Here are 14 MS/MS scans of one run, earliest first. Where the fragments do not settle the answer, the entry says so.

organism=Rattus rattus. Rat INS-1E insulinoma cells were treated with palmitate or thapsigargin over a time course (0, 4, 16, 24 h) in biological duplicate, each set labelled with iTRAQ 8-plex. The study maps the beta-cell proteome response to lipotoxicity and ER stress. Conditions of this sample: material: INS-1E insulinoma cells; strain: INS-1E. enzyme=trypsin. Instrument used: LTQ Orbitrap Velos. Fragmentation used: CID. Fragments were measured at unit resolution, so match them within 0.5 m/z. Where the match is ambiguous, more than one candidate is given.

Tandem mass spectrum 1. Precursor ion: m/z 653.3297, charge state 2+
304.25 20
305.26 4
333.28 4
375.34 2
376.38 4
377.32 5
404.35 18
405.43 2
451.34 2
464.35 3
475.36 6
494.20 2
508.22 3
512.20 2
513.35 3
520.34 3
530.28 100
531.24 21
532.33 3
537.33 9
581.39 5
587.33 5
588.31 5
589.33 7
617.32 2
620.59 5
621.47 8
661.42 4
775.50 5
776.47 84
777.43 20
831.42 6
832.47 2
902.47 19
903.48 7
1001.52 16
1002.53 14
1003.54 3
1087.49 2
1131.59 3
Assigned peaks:
530.28: y4
776.47: b5
531.24: y4 isotope
304.25: y2
777.43: b5 isotope
902.47: y8
404.35: b1
903.48: y8 isotope
475.36: b2
831.42: y7
661.42: b4
376.38: a1
513.35: y4-NH3
1131.59: b8
405.43: b1 isotope
832.47: y7 isotope
Rank 1: [iTRAQ8plex]-VAGEDPEER (prob. 99%)
Chemical formula: C47[13C]7H88N15[15N]O21 | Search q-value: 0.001

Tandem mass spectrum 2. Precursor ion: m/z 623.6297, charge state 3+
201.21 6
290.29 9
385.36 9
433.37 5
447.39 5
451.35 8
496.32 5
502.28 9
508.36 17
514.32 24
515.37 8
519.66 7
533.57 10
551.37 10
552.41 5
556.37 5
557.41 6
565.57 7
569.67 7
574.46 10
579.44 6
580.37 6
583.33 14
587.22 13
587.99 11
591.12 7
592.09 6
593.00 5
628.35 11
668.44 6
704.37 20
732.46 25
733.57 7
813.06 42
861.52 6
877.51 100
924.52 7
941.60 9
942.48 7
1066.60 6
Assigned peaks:
877.51: b15²⁺
813.06: b14²⁺
704.37: y6
583.33: b10²⁺
574.46: b10-H2O²⁺
533.57: b9²⁺
1066.60: b9
579.44: y11-H2O²⁺
201.21: y3²⁺
Rank 1: [iTRAQ8plex]-SASSGAEGDVSSEREP (prob. 90%)
Chemical formula: C67[13C]7H121N22[15N]O33 | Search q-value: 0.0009 | From protein: D-aminoacyl-tRNA deacylase (Dtd1, B0K014) | Location: 194-209

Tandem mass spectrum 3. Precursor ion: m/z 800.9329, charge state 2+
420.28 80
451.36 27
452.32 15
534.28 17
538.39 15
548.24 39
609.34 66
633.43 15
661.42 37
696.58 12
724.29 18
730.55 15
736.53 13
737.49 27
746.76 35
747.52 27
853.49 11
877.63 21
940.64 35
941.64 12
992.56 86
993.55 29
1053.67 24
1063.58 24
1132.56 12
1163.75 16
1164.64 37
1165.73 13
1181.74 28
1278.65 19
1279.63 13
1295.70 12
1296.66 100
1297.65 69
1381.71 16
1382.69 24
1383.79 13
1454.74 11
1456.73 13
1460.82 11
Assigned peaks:
992.56: b6
420.28: b1
609.34: y3
548.24: b2
661.42: b3
1164.64: y8-NH3
940.64: y6
993.55: b6 isotope
1181.74: y8
451.36: y1
1053.67: y7
1063.58: b7
877.63: b5
724.29: y4
1163.75: y8-H2O
730.55: b4-H2O
633.43: a3
538.39: y2
1165.73: y8-NH3 isotope
1132.56: b8-H2O
941.64: y6 isotope
853.49: y5
Rank 1: [iTRAQ8plex]-DQLSEDASK[iTRAQ8plex] (prob. 99%)
Chemical formula: C53[13C]14H113N17[15N]2O25 | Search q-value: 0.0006

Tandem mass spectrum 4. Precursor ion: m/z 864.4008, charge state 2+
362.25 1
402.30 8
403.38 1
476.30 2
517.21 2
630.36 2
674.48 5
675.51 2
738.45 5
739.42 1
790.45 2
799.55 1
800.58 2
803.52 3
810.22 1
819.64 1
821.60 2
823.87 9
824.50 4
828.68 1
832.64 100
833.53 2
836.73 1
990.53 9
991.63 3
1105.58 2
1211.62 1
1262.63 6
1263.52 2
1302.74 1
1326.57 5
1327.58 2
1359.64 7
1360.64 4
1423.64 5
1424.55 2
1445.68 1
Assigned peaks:
990.53: y8
402.30: y3
738.45: b4
1326.57: b9
991.63: y8 isotope
476.30: b2
630.36: y5
1327.58: b9 isotope
362.25: b1
403.38: y3 isotope
739.42: b4 isotope
Rank 1: [iTRAQ8plex]-GNM[Oxidation]DEAC[Carbamidomethyl]IDQVR (prob. 99%)
Chemical formula: C61[13C]7H114N21[15N]O26S2 | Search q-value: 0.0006 | From protein: Lysine-rich nucleolar protein 1 (Knop1, A0A8I6AUQ0) | Location: 377-388

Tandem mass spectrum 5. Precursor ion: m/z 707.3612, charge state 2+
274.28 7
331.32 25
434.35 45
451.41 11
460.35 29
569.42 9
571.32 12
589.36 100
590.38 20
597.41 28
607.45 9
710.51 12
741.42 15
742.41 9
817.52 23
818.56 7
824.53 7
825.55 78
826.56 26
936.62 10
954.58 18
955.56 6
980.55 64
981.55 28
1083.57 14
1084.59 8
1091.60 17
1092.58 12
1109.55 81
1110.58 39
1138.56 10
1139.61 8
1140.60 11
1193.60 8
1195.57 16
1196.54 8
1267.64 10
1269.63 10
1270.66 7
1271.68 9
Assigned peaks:
589.36: y5
825.55: b4
980.55: y8
434.35: b1
460.35: y4
597.41: b2
981.55: y8 isotope
826.56: b4 isotope
331.32: y3
817.52: y7
590.38: y5 isotope
954.58: b5
1083.57: b6
571.32: y5-H2O
710.51: b3
1140.60: b7
936.62: b5-H2O
569.42: a2
1084.59: b6 isotope
274.28: y2
818.56: y7 isotope
955.56: b5 isotope
Rank 1: [iTRAQ8plex]-EYIDEEGVR (prob. 99%)
Chemical formula: C54[13C]7H96N15[15N]O22 | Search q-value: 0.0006

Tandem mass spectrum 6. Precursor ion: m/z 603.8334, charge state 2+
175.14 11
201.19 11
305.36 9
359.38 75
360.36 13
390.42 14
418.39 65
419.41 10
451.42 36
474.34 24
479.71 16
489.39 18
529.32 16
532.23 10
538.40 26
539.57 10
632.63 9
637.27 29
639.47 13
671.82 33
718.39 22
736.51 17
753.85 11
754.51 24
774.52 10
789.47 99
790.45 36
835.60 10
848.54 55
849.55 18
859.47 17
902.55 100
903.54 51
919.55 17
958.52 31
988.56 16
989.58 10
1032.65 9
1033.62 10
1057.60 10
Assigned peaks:
789.47: y7
359.38: y3
418.39: b1
848.54: b5
790.45: y7 isotope
474.34: y4
718.39: y6
849.55: b5 isotope
489.39: b2
919.55: b6
390.42: a1
360.36: y3 isotope
175.14: y1
419.41: b1 isotope
1032.65: b7
Rank 1: [iTRAQ8plex]-IADEDALR (prob. 98%)
Chemical formula: C44[13C]7H87N14[15N]O18 | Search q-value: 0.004 | From protein: E3 ubiquitin-protein ligase BRE1B (Rnf40, Q8CJB9) | Location: 722-729

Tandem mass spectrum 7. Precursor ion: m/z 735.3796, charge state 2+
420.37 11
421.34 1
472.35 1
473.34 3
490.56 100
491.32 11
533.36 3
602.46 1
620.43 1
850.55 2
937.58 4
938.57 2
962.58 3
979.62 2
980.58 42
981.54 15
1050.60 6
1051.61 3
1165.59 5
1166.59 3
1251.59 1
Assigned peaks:
490.56: y4
980.58: b7
981.54: b7 isotope
420.37: b1
1050.60: y10
937.58: y9
962.58: b7-H2O
533.36: b2
1051.61: y10 isotope
473.34: y4-NH3
850.55: y8
938.57: y9 isotope
620.43: b3
421.34: b1 isotope
602.46: b3-H2O
472.35: y4-H2O
Rank 1: [iTRAQ8plex]-DISGTSDPFAR (prob. 90%)
Chemical formula: C56[13C]7H100N17[15N]O22 | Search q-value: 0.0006 | From protein: RAS protein activator like 1 (Rasal1, D3ZHY9) | Location: 149-159

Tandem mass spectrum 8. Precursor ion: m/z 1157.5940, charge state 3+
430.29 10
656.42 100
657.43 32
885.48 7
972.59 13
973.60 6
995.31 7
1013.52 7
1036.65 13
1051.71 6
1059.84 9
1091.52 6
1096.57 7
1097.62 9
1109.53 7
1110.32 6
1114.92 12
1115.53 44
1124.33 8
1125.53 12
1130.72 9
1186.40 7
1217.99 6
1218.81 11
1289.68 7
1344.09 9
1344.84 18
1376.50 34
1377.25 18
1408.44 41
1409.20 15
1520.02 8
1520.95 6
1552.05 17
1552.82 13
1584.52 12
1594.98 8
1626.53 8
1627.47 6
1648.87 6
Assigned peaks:
656.42: y6
1408.44: b18²⁺
657.43: y6 isotope
1552.05: b8-H2O
1036.65: b6
430.29: y4
885.48: y8
1013.52: y9
1289.68: y11
1091.52: b13²⁺
1217.99: y18²⁺
1051.71: y22³⁺
1648.87: b23²⁺
Rank 1: [Acetyl]-M[Oxidation]EGLK[iTRAQ8plex]DK[iTRAQ8plex]TLQELEEM[Oxidation]QNDPEAIAR (prob. 90%)
Chemical formula: C132[13C]14H244N38[15N]2O52S2 | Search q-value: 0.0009 | From protein: Vacuolar protein sorting 37C (Yeast) (Predicted) (Vps37c, M0R461) | Location: 1-24

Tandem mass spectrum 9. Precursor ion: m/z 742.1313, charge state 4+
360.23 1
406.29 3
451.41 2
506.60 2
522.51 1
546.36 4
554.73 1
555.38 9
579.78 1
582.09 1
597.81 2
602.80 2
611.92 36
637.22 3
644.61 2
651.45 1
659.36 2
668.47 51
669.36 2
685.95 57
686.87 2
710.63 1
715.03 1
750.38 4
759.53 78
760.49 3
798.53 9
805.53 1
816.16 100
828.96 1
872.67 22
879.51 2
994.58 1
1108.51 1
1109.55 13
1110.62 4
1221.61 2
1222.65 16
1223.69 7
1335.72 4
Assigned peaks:
816.16: y10²⁺
759.53: y9²⁺
685.95: y8²⁺
668.47: b10²⁺
611.92: b9²⁺
872.67: y11²⁺
1222.65: b9
1109.55: b8
798.53: b12²⁺
555.38: b8²⁺
1223.69: b9 isotope
750.38: b5
1110.62: b8 isotope
1335.72: b10
406.29: b1
637.22: y7²⁺
879.51: b6
Rank 1: [iTRAQ8plex]-TSGTVEDDLIIFPDDC[Carbamidomethyl]EFK[iTRAQ8plex]R (prob. 99%)
Chemical formula: C116[13C]14H205N31[15N]2O43S | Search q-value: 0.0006 | From protein: Proteasomal ubiquitin receptor ADRM1 (Adrm1, Q9JMB5) | Location: 65-84

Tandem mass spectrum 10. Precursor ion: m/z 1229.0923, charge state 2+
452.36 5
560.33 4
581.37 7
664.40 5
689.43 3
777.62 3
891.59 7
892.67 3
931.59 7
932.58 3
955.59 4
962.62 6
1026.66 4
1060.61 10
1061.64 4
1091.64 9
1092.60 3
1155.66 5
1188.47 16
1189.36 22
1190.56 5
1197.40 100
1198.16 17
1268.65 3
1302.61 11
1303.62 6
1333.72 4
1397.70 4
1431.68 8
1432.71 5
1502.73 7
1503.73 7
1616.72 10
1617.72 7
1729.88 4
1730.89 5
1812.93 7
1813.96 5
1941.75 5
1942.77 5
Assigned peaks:
1189.36: y10
1302.61: y11
1060.61: y9
1616.72: y14
1431.68: y12
931.59: y8
581.37: b2
1617.72: y14 isotope
1503.73: y13 isotope
1502.73: y13
1303.62: y11 isotope
1730.89: y15 isotope
1432.71: y12 isotope
452.36: b1
1190.56: y10 isotope
1155.66: b7
560.33: y5
1061.64: y9 isotope
1026.66: b6
1729.88: y15
1397.70: b9
955.59: b5
932.58: y8 isotope
689.43: y6
1268.65: b8
Rank 1: [iTRAQ8plex]-FEM[Oxidation]LNAELEENQELANSR (prob. 99%)
Chemical formula: C96[13C]7H165N28[15N]O38S | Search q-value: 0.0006 | From protein: E3 ubiquitin-protein ligase BRE1B (Rnf40, Q8CJB9) | Location: 333-350

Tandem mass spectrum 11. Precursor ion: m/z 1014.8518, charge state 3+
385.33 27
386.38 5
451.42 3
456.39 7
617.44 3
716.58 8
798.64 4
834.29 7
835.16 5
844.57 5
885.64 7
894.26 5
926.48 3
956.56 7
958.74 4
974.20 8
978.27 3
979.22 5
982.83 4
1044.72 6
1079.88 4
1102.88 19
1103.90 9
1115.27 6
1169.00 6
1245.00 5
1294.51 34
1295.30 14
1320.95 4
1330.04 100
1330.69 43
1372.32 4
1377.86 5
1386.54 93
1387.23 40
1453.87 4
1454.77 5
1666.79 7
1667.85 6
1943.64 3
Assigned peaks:
1330.04: b22²⁺
1386.54: b23²⁺
1294.51: b21²⁺
385.33: y3
716.58: b4
834.29: b12²⁺
456.39: y4
885.64: y8
956.56: y9
386.38: y3 isotope
844.57: b5
1079.88: b17²⁺
1453.87: b10
1320.95: b22-H2O²⁺
798.64: y7
617.44: b3
Rank 1: [iTRAQ8plex]-QALVQYM[Oxidation]EGLNVADYAASDQVALPR (prob. 90%)
Chemical formula: C126[13C]7H212N35[15N]O43S | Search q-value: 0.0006 | From protein: Zinc finger CCCH-type containing 7B (Zc3h7b, A0ABK0L6W0) | Location: 64-88

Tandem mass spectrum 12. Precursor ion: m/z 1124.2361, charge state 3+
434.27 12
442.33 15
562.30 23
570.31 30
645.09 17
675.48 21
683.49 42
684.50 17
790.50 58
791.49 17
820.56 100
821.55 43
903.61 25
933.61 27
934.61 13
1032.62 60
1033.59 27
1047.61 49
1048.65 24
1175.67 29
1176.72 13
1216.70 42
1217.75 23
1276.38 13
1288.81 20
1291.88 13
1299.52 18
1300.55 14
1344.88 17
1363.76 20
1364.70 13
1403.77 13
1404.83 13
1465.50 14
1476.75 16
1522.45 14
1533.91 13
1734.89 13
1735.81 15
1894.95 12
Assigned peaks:
820.56: y7
1032.62: b6
790.50: b4
1047.61: y9
821.55: y7 isotope
1216.70: b8
683.49: y6
570.31: y5
1175.67: y10
1033.59: b6 isotope
933.61: y8
903.61: b5
1048.65: y9 isotope
1217.75: b8 isotope
562.30: b2
675.48: b3
1363.76: b9
1288.81: y11
1344.88: b20²⁺
684.50: y6 isotope
791.49: b4 isotope
645.09: y11²⁺
1476.75: b10
442.33: y4
1735.81: y15 isotope
1465.50: b22²⁺
934.61: y8 isotope
1176.72: y10 isotope
1276.38: b19²⁺
1403.77: y12
1734.89: y15
1364.70: b9 isotope
434.27: b1
1894.95: y16
Rank 1: [iTRAQ8plex]-EQIDLEALM[Oxidation]LC[Carbamidomethyl]SDEDLQNIHLQLGPR (prob. 99%)
Chemical formula: C136[13C]7H236N39[15N]O49S2 | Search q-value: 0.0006 | From protein: Anks4b protein (Anks4b, A0A9K3Y7E7) | Location: 366-391

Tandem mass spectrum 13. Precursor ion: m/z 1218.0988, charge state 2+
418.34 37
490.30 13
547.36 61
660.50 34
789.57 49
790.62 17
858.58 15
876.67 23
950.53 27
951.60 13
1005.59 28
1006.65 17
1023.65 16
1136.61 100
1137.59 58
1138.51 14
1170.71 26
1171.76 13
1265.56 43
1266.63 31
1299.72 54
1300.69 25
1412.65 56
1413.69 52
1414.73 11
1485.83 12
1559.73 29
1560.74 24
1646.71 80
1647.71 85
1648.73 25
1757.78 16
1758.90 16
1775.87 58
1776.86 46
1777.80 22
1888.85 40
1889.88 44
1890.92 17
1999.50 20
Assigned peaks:
1136.61: b7-H2O
1647.71: b13 isotope
1646.71: b13
1137.59: y11
1412.65: b11
1413.69: b11 isotope
789.57: y7
418.34: b1
1559.73: b12
1005.59: y9-H2O
1560.74: b12 isotope
876.67: y8 or b5-H2O
1006.65: y9-H2O isotope
790.62: y7 isotope
1023.65: y9
858.58: y8-H2O
1138.51: y11 isotope
Rank 1: [iTRAQ8plex]-LTFIDMEGSGGFSGDLESLR (prob. 90%)
Chemical formula: C99[13C]7H167N26[15N]O36S | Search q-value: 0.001 | From protein: Collagen alpha-1(XVIII) chain (Col18a1, A0A8I6GLR1) | Location: 908-927

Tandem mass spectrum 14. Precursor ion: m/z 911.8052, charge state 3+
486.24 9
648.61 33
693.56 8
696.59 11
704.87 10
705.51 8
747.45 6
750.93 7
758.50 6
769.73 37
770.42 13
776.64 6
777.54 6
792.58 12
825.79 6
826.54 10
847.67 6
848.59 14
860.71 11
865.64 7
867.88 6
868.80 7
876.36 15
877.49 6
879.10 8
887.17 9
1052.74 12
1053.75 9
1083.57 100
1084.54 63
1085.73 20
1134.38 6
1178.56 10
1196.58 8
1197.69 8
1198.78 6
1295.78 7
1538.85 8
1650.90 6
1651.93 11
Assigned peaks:
769.73: b11²⁺
876.36: b13²⁺
1651.93: b12
826.54: b12²⁺
1178.56: y7-H2O
1196.58: y7
693.56: y15³⁺
1197.69: y7 isotope
747.45: y10²⁺
825.79: y11²⁺
Rank 1: [iTRAQ8plex]-HITDQQGRSPLNVC[Carbamidomethyl]EENK[iTRAQ8plex] (prob. 55%); or [iTRAQ8plex]-MLGSLAWAQESSEC[Carbamidomethyl]EVSLK[iTRAQ8plex] (prob. 15%)
Different peptides fit this precursor.